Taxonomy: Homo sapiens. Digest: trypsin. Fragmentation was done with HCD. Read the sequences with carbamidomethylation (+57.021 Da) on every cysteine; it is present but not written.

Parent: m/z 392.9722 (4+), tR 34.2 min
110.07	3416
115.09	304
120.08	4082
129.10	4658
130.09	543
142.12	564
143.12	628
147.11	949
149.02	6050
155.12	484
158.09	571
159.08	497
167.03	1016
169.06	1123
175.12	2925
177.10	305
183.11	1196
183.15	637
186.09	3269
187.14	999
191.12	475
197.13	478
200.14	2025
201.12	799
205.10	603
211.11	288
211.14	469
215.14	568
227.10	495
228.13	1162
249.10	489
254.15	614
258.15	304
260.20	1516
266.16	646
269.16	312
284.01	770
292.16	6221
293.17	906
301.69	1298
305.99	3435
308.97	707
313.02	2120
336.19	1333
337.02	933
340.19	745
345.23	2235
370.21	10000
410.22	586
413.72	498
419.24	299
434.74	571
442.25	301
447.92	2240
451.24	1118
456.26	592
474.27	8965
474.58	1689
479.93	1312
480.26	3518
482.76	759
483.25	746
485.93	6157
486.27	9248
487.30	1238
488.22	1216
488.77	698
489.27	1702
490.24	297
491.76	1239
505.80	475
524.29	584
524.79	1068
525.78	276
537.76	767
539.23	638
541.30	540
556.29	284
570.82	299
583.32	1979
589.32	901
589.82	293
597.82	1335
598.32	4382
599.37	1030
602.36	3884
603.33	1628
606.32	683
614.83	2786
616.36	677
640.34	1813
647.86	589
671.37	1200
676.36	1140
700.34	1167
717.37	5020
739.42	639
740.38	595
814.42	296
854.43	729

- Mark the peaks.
  110.07: imm H, 120.08: imm F, 158.09: y1-NH3, 175.12: y1, 200.14: a2, 211.11: b2-NH3, 228.13: b2, 293.17: y5-NH3 2+, 301.69: y5 2+, 336.19: y11 4+, 345.23: y3, 370.21: y6 2+, 410.22: y10 3+, 447.92: y11 3+, 456.26: y4-H2O, 474.27: y4, 485.93: y12 3+, 486.27: y12 3+ isotope, 490.24: int FRAD, 541.30: y9 2+, 602.36: y5, 606.32: y10-NH3 2+, 614.83: y10 2+, 671.37: y11 2+, 739.42: y6

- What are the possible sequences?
    INLFRADHKEAVR | confident, 99%